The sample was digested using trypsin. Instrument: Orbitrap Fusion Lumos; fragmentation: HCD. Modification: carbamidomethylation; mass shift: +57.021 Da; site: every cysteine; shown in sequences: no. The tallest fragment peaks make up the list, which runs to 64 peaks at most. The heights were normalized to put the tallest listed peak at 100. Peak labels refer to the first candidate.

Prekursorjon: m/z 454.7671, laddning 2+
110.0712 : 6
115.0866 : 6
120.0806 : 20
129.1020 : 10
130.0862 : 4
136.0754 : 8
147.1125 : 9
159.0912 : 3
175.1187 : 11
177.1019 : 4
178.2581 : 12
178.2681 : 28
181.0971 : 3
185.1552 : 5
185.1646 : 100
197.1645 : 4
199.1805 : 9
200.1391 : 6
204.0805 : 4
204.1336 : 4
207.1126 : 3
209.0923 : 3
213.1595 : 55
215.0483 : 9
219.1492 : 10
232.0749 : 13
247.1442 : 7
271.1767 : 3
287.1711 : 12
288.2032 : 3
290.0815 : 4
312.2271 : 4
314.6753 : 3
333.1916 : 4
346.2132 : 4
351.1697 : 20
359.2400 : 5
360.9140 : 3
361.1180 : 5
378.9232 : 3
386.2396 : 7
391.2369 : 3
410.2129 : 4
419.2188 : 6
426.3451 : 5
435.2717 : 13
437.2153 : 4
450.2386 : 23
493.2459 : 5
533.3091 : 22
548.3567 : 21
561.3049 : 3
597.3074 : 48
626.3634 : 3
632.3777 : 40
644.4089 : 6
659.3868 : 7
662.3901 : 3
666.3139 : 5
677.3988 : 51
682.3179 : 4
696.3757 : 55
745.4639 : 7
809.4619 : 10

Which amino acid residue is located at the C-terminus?
K, lysine.

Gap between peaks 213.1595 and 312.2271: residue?
A residue mass of 99.0684, that of valine (V), matches the observed gap of 99.0676.

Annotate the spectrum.
147.1125 = y1 +K, 204.1336 = y2 +G, 351.1697 = y3 +M[Oxidation], 450.2386 = y4 +V, 597.3074 = y5 +F, 696.3757 = y6 +V, 809.4619 = y7 +L, 213.1595 = b2 +VL, 312.2271 = b3 +V, 129.1020 = y1-H2O, 130.0862 = y1-NH3, 287.1711 = y3-CH4SO, 386.2396 = y4-CH4SO, 533.3091 = y5-CH4SO, 632.3777 = y6-CH4SO, 745.4639 = y7-CH4SO, 185.1646 = a2, 219.1492 = internal VF-CO, 247.1442 = internal VF, 346.2132 = internal VFV, 493.2459 = internal VFVM[Oxidation], 120.0806 = immonium F

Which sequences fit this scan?
VLVFVM[Oxidation]GK (prob. 0.99)

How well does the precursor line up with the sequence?
With a calculated m/z of 454.7673, the error comes to -0.5 ppm.

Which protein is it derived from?
Profilin (A0A8I5NQ39, Papio anubis), residues 364 to 371.

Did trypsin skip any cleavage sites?
Zero missed sites.